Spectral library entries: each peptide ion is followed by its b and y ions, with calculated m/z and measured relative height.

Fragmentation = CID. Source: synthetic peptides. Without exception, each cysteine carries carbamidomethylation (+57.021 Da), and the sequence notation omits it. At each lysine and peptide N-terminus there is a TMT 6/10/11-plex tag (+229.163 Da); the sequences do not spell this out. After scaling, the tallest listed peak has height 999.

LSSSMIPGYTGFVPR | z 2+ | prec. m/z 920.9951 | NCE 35
272.172 10 y(2)
343.254 70 b(1)
430.286 60 b(2)
517.318 50 b(3)
518.309 10 y(4)
575.330 30 y(5)
604.350 180 b(4)
676.378 40 y(6)
735.391 509 b(5)
839.441 20 y(7)
848.475 629 b(6)
896.462 50 y(8)
993.515 999 y(9)
1002.549 20 b(8)
1106.599 150 y(10)
1165.612 30 b(9)
1237.640 80 y(11)
1266.660 10 b(10)
1323.682 20 b(11)
1324.672 80 y(12)
1411.704 80 y(13)
1470.750 30 b(12)
1498.736 200 y(14)
1569.818 50 b(13)

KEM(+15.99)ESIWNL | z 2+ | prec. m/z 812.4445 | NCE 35
432.224 30 y(3)
496.778 60 b(4) 2+
540.294 130 b(5) 2+
587.428 70 b(1)
596.836 270 b(6) 2+
689.876 400 b(7) 2+
716.471 170 b(2)
746.897 999 b(8) 2+
992.549 30 b(4)
1079.581 20 b(5)
1192.665 100 b(6)
1378.744 30 b(7)

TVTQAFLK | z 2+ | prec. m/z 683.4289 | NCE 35
331.218 420 b(1)
376.276 999 y(1)
430.286 410 b(2)
468.789 10 y(6) 2+
489.360 689 y(2)
518.324 40 y(7) 2+
531.334 320 b(3)
636.428 699 y(3)
659.393 480 b(4)
707.465 579 y(4)
730.430 559 b(5)
835.524 310 y(5)
877.498 639 b(6)
936.572 849 y(6)
990.582 509 b(7)
1035.640 450 y(7)